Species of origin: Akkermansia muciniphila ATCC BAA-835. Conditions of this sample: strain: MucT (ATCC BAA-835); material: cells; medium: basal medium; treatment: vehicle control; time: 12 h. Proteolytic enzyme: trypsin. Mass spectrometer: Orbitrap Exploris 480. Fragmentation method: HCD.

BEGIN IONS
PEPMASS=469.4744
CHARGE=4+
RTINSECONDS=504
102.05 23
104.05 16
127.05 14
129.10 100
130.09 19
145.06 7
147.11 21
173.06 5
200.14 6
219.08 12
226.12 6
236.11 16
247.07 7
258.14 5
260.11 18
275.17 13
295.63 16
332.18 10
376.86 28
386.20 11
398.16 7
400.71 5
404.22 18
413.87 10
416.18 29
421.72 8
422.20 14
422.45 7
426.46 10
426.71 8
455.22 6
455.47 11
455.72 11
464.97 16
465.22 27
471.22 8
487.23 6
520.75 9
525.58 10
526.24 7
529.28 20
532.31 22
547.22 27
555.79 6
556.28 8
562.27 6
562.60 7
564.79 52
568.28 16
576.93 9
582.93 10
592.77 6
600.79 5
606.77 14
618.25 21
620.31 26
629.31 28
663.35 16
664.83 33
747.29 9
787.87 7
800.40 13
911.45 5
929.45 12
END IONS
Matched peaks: [(147.11, "y_1"), (275.17, "y_3"), (404.22, "y_4"), (532.31, "y_5"), (663.35, "y_6"), (332.18, "y_6^2+"), (800.40, "y_7"), (400.71, "y_7^2+"), (929.45, "y_8"), (465.22, "y_8^2+"), (529.28, "y_9^2+"), (564.79, "y_10^2+"), (376.86, "y_10^3+"), (629.31, "y_11^2+"), (664.83, "y_12^2+"), (787.87, "y_14^2+"), (525.58, "y_14^3+"), (568.28, "y_15^3+"), (426.46, "y_15^4+"), (455.22, "y_16^4+"), (173.06, "b_2"), (416.18, "b_4"), (547.22, "b_5"), (618.25, "b_6"), (747.29, "b_7"), (606.77, "b_11^2+"), (576.93, "b_16^3+"), (129.10, "y_1-H2O"), (130.09, "y_1-NH3"), (200.14, "y_2-H2O"), (258.14, "y_3-NH3"), (386.20, "y_4-H2O"), (911.45, "y_8-H2O"), (555.79, "y_10-H2O^2+"), (556.28, "y_10-NH3^2+"), (620.31, "y_11-H2O^2+"), (398.16, "b_4-H2O"), (145.06, "a_2"), (464.97, "precursor-H2O^4+"), (219.08, "int(DM-CO)"), (247.07, "int(DM)"), (526.24, "int(KEHM)"), (102.05, "imm. E"), (104.05, "imm. M"), (426.71, "y_15^4+ M+1"), (455.47, "y_16^4+ M+1"), (455.72, "y_16^4+ M+2")]
Proposed peptide: GDKDMAEAKEHMKEGAK - secure
Mods: none | Elemental formula: C76H127N23O28S2 | Calculated monoisotopic mass: 1873.8662 Da | Bond coverage: 15 of 16 | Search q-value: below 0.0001 | Species: Akkermansia muciniphila | Precursor neutral mass: 1873.868 Da | Stretches of unproven order: G15-A16